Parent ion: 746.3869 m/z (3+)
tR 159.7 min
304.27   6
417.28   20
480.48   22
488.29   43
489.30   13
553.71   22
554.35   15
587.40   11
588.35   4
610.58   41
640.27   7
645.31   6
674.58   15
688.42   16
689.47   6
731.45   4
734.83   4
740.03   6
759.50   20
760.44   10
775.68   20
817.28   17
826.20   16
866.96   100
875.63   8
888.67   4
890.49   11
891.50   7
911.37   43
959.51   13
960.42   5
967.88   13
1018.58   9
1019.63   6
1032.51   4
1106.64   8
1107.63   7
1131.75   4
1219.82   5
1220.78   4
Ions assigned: 911.37 = b(16)²⁺, 488.29 = y(4), 610.58 = b(10)²⁺, 480.48 = b(8)²⁺, 553.71 = b(9)²⁺, 775.68 = b(13)²⁺, 759.50 = y(7), 417.28 = y(3), 688.42 = y(6), 826.20 = b(14)²⁺, 674.58 = b(11)²⁺, 967.88 = b(17)²⁺, 959.51 = b(8), 890.49 = y(8), 587.40 = y(5), 1018.58 = y(9), 1106.64 = b(9), 891.50 = y(8) M+1, 1107.63 = b(9) M+1, 689.47 = y(6) M+1, 1019.63 = y(9) M+1, 645.31 = b(5), 304.27 = y(2), 960.42 = b(8) M+1, 1219.82 = b(10), 588.35 = y(5) M+1, 1220.78 = b(10) M+1, 1032.51 = b(18)²⁺, 1131.75 = y(10)
Potential peptides:
1) (+229.16)-SGDGVDQAFLQMATVALER, confident, 99%
Elemental formula: C93[13C]4H158N25[15N]O32S
Precursor mass error: +1.2 ppm
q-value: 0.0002
From protein: Ras-related protein Rab-7A (PAPYR_280, A0ABQ8UVA7)
Protein positions: 205-223
Precursor neutral mass: 2236.139 Da
Residues whose order the peaks leave open: S1-V5, D6-A8

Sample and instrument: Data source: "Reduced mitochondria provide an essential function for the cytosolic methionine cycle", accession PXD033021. The origin of the sample is Paratrimastix pyriformis. The sample: material: cells; tmt channels: differential centrifugation subcellular fractions (LOPIT). Digested with trypsin. The fragmentation method was CID, and the measurements were made on Orbitrap Fusion. Fragment tolerance: 0.5 m/z.